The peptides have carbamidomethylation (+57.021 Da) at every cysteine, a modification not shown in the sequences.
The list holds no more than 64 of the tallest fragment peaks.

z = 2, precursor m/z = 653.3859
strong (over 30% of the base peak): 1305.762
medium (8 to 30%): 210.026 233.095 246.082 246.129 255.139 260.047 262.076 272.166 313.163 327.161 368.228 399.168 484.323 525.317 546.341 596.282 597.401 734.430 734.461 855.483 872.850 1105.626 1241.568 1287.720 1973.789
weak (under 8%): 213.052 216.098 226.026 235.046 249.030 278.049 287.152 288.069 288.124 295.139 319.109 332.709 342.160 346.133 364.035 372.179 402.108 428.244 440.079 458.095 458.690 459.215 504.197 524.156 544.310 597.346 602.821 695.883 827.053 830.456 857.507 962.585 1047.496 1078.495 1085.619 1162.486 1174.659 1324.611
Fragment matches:
734.461 y6
255.139 y2-NH3
327.161 b4-H2O
597.401 y5
272.166 y2
1105.626 y10
484.323 y4
1174.659 y11-H2O
459.215 b5
544.310 y10-H2O++
Proposed sequence: ISGSNLHLLVPR
Match confidence: high
Modified residues: none | Error: +0.6 ppm | Cleavages seen: 6 of 11 | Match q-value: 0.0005 | Source protein: MIOREX complex component 6 (MRX6, P48564) | Neutral mass: 1304.757 Da | Residues the ladder does not order: I1-S2, G3-N5, L9-V10, P11-R12

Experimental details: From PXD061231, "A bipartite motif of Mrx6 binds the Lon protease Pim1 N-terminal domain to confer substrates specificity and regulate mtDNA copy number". Sample from Saccharomyces cerevisiae. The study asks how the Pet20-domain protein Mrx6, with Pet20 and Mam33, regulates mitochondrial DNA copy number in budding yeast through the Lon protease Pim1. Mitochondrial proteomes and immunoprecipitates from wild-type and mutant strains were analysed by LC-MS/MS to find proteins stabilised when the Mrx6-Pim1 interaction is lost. Experimental condition: material: mitochondria. Digest: trypsin. Spectra were acquired on impact II. Peaks come from MaxQuant's processed lists, in which most multiply charged fragments are given as 1+.